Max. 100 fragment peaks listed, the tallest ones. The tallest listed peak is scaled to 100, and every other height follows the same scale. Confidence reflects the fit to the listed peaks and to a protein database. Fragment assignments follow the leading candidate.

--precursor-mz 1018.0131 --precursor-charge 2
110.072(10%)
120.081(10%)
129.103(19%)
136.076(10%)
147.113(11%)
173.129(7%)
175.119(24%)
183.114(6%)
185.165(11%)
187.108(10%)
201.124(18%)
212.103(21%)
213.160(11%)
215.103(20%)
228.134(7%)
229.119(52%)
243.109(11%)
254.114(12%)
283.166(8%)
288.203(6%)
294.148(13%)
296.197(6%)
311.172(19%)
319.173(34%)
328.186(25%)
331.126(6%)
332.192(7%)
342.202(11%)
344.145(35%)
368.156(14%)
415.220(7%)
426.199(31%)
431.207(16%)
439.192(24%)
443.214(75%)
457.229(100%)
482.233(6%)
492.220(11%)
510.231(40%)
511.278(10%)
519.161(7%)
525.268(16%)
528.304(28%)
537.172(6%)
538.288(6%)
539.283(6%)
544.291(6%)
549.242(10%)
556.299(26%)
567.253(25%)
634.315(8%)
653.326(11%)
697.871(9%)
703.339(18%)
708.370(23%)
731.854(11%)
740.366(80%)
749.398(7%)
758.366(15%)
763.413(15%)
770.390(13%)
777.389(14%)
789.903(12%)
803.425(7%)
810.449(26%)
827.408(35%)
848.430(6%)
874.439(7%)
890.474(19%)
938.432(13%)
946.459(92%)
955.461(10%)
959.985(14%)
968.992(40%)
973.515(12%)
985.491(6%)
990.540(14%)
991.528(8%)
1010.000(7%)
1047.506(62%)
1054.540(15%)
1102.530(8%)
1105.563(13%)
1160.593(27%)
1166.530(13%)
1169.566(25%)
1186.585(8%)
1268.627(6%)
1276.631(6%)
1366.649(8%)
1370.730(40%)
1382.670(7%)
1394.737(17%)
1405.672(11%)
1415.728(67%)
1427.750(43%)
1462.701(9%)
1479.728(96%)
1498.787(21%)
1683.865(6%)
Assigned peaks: 110.072 is imm(H), 129.103 is y1-18, 147.113 is y1, 201.124 is a2, 229.119 is b2, 294.148 is y2, 311.172 is int. VPN, 328.186 is int. IDV, 342.202 is b3, 344.145 is int. DID, 426.199 is int. DVPN, 431.207 is y3, 443.214 is int. DIDV, 457.229 is b4, 525.268 is int. PNVDV, 528.304 is a5, 538.288 is b5-18, 544.291 is y4, 556.299 is b5, 653.326 is int. PNVDVQ, 708.370 is y13-64^2, 731.854 is y13-17^2, 740.366 is y13^2, 763.413 is y7-64, 770.390 is y6, 789.903 is y14^2, 827.408 is y7, 938.432 is y8-17, 955.461 is y8, 990.540 is y9-64, 1054.540 is y9, 1105.563 is y10-64, 1169.566 is y10, 1268.627 is y11, 1382.670 is y12, 1415.728 is y13-64, 1462.701 is y13-17, 1479.728 is y13
Assignment: LDIDVPNVDVQGPELHM(+15.99)K
Posterior probability: 99%
Alternative assignments: none close
Modifications: oxidation on M17
Bonds covered: 15 of 17
Source protein: AHNAK nucleoprotein (Ahnak, E9Q616)

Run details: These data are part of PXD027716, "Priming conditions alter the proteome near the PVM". The sample is from Mus musculus. Conditions of this sample: strain: T. gondii ME49 expressing GFP and luciferase; material: bone marrow-derived dendritic cells; treatment: Toxoplasma gondii infection; time: 2 h post-infection. Digestion protease: trypsin. Acquired on Q Exactive HF with HCD.